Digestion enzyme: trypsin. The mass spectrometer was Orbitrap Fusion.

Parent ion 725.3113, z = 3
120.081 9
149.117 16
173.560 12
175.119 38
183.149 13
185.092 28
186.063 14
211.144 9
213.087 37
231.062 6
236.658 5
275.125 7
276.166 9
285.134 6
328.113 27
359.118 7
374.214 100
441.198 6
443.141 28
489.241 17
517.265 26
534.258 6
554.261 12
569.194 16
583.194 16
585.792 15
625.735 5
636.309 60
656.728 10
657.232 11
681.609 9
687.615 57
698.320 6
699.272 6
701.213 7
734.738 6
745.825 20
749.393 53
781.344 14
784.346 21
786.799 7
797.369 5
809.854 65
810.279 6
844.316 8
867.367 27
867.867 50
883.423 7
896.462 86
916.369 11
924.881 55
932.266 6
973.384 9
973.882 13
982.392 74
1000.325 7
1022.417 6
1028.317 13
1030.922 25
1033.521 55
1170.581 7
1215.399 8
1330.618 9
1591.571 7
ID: LPDDDGAC[+57.0215]C[+57.0215]HHFIFDAQR (confident)
Mods: carbamidomethylation on C8 and carbamidomethylation on C9; Elemental formula: C92H132N28O30S2; Monoisotopic mass: 2172.9106 Da; Explained intensity: 81%; Stretches of unproven order: A16-Q17
What each peak is:
- F immonium, 120.081
- y1, 175.119
- a2, 183.149
- internal PD-28, 185.092
- b2, 211.144
- internal PD, 213.087
- internal DD, 231.062
- internal HH, 275.125
- internal HF, 285.134
- internal PDD, 328.113
- internal DDGA, 359.118
- y3, 374.214
- b4, 441.198
- internal PDDD, 443.141
- y4, 489.241
- y8^2+, 517.265
- y9^2+, 585.792
- y5, 636.309
- y17^3+, 687.615
- y11^2+, 745.825
- y6, 749.393
- y12^2+, 781.344
- y13^2+, 809.854
- b8, 844.316
- y14^2+, 867.367
- y14^2+ 13C, 867.867
- y7, 896.462
- y15-17^2+, 916.369
- y15^2+, 924.881
- y16-18^2+, 973.384
- y16-17^2+, 973.882
- y16^2+, 982.392
- y17-17^2+, 1022.417
- y17^2+, 1030.922
- y8, 1033.521
- y9, 1170.581
- y10, 1330.618